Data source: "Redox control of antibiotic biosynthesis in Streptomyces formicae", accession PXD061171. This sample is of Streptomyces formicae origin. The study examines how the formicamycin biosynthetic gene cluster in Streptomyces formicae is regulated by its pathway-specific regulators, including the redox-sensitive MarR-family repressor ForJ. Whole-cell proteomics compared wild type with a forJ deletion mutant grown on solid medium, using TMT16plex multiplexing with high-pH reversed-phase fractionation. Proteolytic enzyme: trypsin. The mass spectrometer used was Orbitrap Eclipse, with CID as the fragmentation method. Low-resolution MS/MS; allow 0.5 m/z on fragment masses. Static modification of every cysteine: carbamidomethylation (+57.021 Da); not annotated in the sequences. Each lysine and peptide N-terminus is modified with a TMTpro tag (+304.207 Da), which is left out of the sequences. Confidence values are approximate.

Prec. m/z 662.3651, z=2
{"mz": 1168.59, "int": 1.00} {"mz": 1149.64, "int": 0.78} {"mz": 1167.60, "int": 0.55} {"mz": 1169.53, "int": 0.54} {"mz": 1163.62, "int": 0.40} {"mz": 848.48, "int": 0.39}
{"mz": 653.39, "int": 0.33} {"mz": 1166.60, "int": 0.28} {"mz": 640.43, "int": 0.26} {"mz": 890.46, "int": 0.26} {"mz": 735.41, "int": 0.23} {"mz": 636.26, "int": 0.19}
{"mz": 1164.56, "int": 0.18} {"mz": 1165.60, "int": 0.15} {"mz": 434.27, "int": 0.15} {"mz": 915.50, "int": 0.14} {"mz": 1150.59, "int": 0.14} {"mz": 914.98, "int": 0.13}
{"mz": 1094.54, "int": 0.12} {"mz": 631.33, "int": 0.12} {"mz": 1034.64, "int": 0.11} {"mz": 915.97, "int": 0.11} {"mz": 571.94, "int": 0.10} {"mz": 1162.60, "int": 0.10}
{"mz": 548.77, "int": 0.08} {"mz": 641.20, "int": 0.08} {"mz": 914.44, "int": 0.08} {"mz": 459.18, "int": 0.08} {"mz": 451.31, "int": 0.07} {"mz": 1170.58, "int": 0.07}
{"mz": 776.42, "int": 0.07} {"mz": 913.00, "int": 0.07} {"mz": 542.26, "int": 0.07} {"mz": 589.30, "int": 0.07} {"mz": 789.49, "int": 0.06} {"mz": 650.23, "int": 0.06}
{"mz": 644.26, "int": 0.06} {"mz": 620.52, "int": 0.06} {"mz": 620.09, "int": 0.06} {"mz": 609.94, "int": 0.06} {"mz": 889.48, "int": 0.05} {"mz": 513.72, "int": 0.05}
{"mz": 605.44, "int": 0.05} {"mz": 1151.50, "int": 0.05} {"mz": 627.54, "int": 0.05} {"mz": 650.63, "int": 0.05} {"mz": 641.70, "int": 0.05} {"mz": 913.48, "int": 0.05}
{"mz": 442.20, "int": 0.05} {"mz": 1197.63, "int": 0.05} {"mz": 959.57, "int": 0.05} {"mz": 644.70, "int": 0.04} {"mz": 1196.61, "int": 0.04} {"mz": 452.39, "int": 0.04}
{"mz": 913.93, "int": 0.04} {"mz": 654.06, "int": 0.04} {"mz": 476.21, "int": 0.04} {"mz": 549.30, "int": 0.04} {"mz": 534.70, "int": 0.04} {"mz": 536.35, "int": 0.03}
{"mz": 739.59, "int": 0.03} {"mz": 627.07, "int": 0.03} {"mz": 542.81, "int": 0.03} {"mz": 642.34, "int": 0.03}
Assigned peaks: {"b1": 434.27, "y3-NH3": 459.18, "y3": 476.21, "y4": 589.30, "b3": 636.26, "prec-H2O^2+": 653.39, "b4": 735.41, "y6": 789.49, "b5": 848.48, "y7": 890.46, "b6": 1034.64, "b7": 1149.64, "b7 13C": 1150.59}
Ranked matches:
#1 ETTVLWDR (confidence 99%)
PTMs: only the fixed ones
Calculated mass: 1322.7155 Da
Intensity explained: 32%
Backbone bonds with an ion: 7 of 7
Protein match: Glycerol kinase (glpK, A0A291Q3S2)
Residues: 87-94
Precursor neutral mass: 1322.716 Da
Order not fixed by the main ion series: none